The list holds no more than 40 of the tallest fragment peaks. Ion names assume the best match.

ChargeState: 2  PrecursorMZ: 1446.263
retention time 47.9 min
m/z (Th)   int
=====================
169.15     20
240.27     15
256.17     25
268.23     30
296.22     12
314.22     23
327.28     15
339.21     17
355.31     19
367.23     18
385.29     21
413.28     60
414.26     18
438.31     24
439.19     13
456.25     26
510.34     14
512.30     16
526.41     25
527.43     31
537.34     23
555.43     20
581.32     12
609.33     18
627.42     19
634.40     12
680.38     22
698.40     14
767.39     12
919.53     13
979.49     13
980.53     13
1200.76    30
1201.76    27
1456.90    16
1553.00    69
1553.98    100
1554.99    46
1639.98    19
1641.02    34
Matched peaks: b4-H2O+ = 367.23, b4+ = 385.29, b5-H2O+ = 438.31, b5+ = 456.25, a6+ = 527.43, b6-H2O+ = 537.34, b6+ = 555.43, b7-H2O+ = 634.40, y9+ = 919.53, y12+ = 1200.76, y12+ 13C = 1201.76, y16+ = 1553.00, y17+ = 1639.98
Proposed sequence: VTSPAVPSEVITASPPSAPAITEDVASVAK, probability 0.60

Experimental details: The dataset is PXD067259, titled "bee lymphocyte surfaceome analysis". The biological source of the sample is Apis mellifera. Experimental condition: material: hemocytes; extract: cell-surface tryptic shaving peptides. The sample was digested using trypsin. Fragment spectra were generated by HCD and measured on Orbitrap Exploris 240. Fragment tolerance: 0.5 m/z.